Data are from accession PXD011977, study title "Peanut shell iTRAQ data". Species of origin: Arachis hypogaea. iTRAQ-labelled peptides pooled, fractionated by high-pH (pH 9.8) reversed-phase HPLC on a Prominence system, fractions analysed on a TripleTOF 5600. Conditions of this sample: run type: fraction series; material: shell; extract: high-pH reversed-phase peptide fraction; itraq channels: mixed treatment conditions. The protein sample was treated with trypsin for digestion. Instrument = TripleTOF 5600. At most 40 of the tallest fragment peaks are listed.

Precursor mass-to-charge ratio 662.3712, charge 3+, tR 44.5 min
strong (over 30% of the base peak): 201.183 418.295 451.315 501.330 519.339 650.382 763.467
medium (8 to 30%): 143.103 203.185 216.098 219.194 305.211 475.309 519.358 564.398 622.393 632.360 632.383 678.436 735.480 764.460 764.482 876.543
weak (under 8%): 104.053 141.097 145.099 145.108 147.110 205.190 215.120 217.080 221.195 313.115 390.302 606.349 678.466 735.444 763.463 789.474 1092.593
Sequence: (+304.21)-LTMLLTDSQNIK(+304.21), 0.99
Modifications: an iTRAQ 8-plex tag on the N-terminus and an iTRAQ 8-plex tag on K12
Monoisotopic mass: 1984.1488 Da
Precursor error: -28.7 ppm
Share of listed intensity explained: 73%
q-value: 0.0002
Order taken from the database: T6-Q9
Identified fragments: {"650.382": "b3", "451.315": "y1", "763.467": "b4", "418.295": "b1", "519.339": "b2", "501.330": "b2-H2O", "876.543": "b5", "678.436": "y3", "564.398": "y2", "305.211": "cleaved tag", "622.393": "a3", "632.383": "b3-H2O", "764.460": "b4 isotope", "764.482": "b4 isotope", "216.098": "internal SQ", "390.302": "a1", "217.080": "internal TD", "789.474": "y4-NH3", "104.053": "imm. M"}